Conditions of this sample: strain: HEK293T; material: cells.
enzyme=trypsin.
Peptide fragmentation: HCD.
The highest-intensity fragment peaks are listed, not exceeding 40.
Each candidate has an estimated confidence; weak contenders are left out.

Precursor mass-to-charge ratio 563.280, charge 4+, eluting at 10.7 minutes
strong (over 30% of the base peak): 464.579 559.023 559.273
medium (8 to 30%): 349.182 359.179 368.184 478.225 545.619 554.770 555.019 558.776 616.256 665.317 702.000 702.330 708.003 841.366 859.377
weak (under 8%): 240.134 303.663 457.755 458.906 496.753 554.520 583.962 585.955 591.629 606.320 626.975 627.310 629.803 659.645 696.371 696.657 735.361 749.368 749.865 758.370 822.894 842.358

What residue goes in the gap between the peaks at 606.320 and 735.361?
Gap of 129.041 observed, consistent with residue mass 129.043 for glutamate (E).

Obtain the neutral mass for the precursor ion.
The neutral mass is 2249.091 Da, from (m/z − 1.00728) × 4.

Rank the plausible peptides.
KQDEDKDKRDKEEKESSR
Confidence: very high, 99%

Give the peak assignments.
349.182 y3 | 478.225 y4 | 606.320 y5 | 303.663 y5(2+) | 735.361 y6 | 368.184 y6(2+) | 496.753 y8(2+) | 696.371 y11(2+) | 464.579 y11(3+) | 545.619 y13(3+) | 583.962 y14(3+) | 626.975 y15(3+) | 665.317 y16(3+) | 708.003 y17(3+) | 616.256 b5 | 859.377 b7 | 629.803 b10(2+) | 758.370 b12(2+) | 822.894 b13(2+) | 591.629 b14(3+) | 359.179 y6-18(2+) | 240.134 b2-17 | 841.366 b7-18 | 842.358 b7-17 | 749.368 b12-18(2+) | 749.865 b12-17(2+) | 558.776 precursor-18(4+) | 559.023 precursor-17(4+) | 559.273 precursor-17(4+) iso1 | 627.310 y15(3+) iso1

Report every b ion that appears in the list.
b5, b7, b10, b12, b13 and b14.